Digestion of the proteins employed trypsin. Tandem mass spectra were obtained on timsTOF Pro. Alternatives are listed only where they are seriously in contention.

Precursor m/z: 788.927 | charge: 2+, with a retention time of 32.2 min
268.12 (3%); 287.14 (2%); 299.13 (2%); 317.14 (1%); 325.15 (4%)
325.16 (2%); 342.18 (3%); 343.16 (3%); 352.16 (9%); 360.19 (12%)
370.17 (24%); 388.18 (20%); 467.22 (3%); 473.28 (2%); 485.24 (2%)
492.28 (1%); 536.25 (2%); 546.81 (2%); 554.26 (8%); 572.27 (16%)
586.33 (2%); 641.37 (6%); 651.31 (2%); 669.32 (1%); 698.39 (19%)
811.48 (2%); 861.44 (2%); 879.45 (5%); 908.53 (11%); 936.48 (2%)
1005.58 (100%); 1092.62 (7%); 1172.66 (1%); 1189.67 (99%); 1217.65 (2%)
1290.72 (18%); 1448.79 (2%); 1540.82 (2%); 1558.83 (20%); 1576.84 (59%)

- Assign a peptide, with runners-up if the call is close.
  AGSATPSPPIGPALGQR [99%]

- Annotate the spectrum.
  287.14 -> b4, 317.14 -> int(GSAT), 360.19 -> y3, 370.17 -> b5-18, 388.18 -> b5, 467.22 -> b6-18, 473.28 -> y4, 485.24 -> b6, 492.28 -> int(PSPPI), 546.81 -> y11^2+, 554.26 -> b7-18, 572.27 -> b7, 586.33 -> y12-18^2+, 641.37 -> y6, 651.31 -> b8-18, 669.32 -> b8, 698.39 -> y7, 811.48 -> y8, 861.44 -> b10-18, 879.45 -> b10, 908.53 -> y9, 936.48 -> b11, 1005.58 -> y10, 1092.62 -> y11, 1189.67 -> y12, 1217.65 -> b14, 1290.72 -> y13, 1448.79 -> y15, 1576.84 -> p

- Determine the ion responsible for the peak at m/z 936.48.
  The peak at m/z 936.48 is assigned to b11, which represents the first 11 residues (AGSATPSPPIG), charge 1+.